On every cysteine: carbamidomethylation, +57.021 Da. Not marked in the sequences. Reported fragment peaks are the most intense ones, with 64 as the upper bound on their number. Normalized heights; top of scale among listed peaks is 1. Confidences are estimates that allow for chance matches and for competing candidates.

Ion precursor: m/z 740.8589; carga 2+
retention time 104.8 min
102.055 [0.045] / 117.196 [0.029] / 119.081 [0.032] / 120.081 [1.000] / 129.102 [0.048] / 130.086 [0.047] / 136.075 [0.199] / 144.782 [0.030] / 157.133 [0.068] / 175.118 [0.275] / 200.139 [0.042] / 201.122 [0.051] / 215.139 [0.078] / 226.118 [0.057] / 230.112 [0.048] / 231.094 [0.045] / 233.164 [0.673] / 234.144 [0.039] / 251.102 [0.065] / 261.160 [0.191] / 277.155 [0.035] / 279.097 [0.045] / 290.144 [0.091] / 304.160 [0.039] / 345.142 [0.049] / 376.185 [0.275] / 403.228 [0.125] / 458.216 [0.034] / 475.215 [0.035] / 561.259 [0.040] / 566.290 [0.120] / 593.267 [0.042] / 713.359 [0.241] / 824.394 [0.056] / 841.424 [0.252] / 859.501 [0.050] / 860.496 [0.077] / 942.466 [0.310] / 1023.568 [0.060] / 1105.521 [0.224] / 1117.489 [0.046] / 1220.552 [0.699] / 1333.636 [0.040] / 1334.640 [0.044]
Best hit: FLDYTQFYLDR (confidence 0.99)
Modifications: none | Chemical formula: C71H97N15O20 | Theoretical neutral mass: 1479.7034 Da | Precursor mass error: -0.1 ppm | Backbone bonds with an ion: 10 of 10 | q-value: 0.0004 | Measured neutral mass: 1479.703 Da | Residues whose order the peaks leave open: none
Ion assignments: immonium F (120.08); immonium Y (136.08); y1 (175.12); int(TQ) (230.11); a2 (233.16); int(DY-CO) (251.10); b2 (261.16); int(YL) (277.16); int(DY) (279.10); y2 (290.14); b3 (376.19); y3 (403.23); y4 (566.29); y5 (713.36); y6-NH3 (824.39); y6 (841.42); y7 (942.47); y8 (1105.52); y9 (1220.55); y10 (1333.64); y10 iso1 (1334.64)

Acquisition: Sample conditions: organism: bacterioplankton community (unclassified bacteria); material: seawater, 0.2-3 µm filter fraction (free-living bacteria); setting: coastal North Sea, 1 m depth, spring phytoplankton bloom; time: sampling day 7; time of day: 9 pm (late); fraction: gel slice 19. The proteins underwent trypsin digestion. Instrument: Q Exactive; fragmentation: HCD.